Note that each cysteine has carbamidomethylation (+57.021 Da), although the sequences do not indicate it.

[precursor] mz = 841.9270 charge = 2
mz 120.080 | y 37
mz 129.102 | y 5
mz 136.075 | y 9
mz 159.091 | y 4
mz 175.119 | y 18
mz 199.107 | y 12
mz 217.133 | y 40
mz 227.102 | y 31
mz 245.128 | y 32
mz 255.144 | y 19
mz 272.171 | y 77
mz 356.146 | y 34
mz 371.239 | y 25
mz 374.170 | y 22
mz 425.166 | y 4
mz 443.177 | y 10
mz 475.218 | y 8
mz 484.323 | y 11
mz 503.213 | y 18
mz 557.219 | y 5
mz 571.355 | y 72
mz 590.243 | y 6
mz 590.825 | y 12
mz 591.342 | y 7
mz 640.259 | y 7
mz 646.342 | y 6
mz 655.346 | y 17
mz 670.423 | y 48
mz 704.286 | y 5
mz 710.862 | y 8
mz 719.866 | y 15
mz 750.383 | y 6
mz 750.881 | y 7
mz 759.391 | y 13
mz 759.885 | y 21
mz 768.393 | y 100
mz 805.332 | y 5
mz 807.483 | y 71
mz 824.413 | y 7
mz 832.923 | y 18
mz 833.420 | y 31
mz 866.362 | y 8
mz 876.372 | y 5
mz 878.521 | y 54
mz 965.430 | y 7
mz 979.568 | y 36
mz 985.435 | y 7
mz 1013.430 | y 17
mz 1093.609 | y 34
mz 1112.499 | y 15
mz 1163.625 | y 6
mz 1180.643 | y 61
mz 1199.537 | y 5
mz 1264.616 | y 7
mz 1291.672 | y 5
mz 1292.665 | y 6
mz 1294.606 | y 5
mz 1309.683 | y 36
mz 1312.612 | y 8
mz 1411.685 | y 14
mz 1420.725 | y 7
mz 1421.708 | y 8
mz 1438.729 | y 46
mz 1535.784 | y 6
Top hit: FPEESNTAHVSLVPR - 99%
Modified residues: none; Calculated monoisotopic mass: 1681.8424 Da; Intensity explained: 94%; Bond coverage: 14 of 14; Measured neutral mass: 1681.839 Da; Cleavage: one end was not made by the enzyme; Residues whose order the peaks leave open: none
Peak identities:
768.393 → y14++
272.171 → y2
571.355 → y5
807.483 → y7
1180.643 → y11
878.521 → y8
670.423 → y6
1438.729 → y13
217.133 → a2
120.080 → F immonium
979.568 → y9
1309.683 → y12
356.146 → PEE internal
1093.609 → y10
245.128 → b2
833.420 → precursor-NH3++
227.102 → PE internal
371.239 → y3
374.170 → b3
759.885 → y14-NH3++
255.144 → y2-NH3
503.213 → b4
832.923 → precursor-H2O++
175.119 → y1
1013.430 → b9
655.346 → y12++
1112.499 → b10
719.866 → y13++
1411.685 → b13
759.391 → y14-H2O++
590.825 → y11++
199.107 → PE-CO internal
484.323 → y4
443.177 → PEES internal
710.862 → y13-H2O++
475.218 → a4
1421.708 → y13-NH3
1312.612 → b12
985.435 → a9
1420.725 → y13-H2O
590.243 → b5
1292.665 → y12-NH3
646.342 → y12-H2O++
1163.625 → y11-NH3
1535.784 → y14
704.286 → b6
557.219 → PEESN internal
1291.672 → y12-H2O
805.332 → b7
876.372 → b8
1199.537 → b11
1294.606 → b12-H2O

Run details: The digest was prepared with trypsin. The peptide ions were fragmented by HCD; the mass spectrometer was Q Exactive HF.